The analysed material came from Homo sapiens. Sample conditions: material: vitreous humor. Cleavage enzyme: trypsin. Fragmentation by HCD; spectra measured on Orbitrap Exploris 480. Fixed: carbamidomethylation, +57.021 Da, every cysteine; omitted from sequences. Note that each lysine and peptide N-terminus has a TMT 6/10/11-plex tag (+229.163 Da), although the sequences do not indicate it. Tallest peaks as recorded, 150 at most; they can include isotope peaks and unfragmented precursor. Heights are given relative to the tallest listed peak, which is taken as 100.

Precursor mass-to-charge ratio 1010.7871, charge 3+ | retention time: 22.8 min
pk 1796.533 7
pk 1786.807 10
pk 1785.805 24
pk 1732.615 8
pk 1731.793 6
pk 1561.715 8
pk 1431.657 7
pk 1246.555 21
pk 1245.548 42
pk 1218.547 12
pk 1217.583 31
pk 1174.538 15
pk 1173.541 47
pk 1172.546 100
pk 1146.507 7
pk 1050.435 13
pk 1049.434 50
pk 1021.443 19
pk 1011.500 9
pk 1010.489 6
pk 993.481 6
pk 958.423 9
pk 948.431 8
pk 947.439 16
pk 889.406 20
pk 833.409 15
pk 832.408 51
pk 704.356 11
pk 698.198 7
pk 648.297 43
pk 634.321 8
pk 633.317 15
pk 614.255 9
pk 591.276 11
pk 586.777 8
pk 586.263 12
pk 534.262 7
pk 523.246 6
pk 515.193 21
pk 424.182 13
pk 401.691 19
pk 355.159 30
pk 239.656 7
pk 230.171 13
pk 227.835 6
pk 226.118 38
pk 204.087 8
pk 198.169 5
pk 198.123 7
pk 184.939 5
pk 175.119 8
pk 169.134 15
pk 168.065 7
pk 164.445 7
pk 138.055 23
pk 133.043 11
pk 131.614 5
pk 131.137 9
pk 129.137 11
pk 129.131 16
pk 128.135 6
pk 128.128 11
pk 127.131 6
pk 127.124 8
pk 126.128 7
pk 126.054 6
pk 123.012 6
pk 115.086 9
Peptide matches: {"CGSGGPGSCPVPQECVPQDGAAGAGLCR": 0.99}
Elemental formula: C118[13C]4H197N38[15N]O43S4
Share of listed intensity explained: 73%
Bonds covered: 14 of 27
Species: Homo sapiens
Matched peaks: 175.12 y(1) | 633.32 y(6) | 704.36 y(7) | 832.41 y(9) | 947.44 y(10) | 1172.55 y(12) | 586.78 y(12)++ | 1431.66 y(14) | 1785.81 y(17) | 534.26 b(3) | 591.28 b(4) | 648.30 b(5) | 889.41 b(8) | 1049.43 b(9) | 1146.51 b(10) | 1245.55 b(11) | 1021.44 a(9) | 198.12 internal PQ-CO | 226.12 internal PQ | 355.16 internal PQE | 515.19 internal PQEC | 133.04 immonium C(cam) | 230.17 whole tag | 126.13 reporter ion | 127.12 reporter ion | 127.13 reporter ion | 128.13 reporter ion | 128.14 reporter ion | 129.13 reporter ion | 129.14 reporter ion | 131.14 reporter ion | 634.32 y(6) M+1 | 833.41 y(9) M+1 | 1050.44 b(9) M+1 | 1173.54 y(12) M+1 | 1174.54 y(12) M+2 | 1246.56 b(11) M+1 | 1786.81 y(17) M+1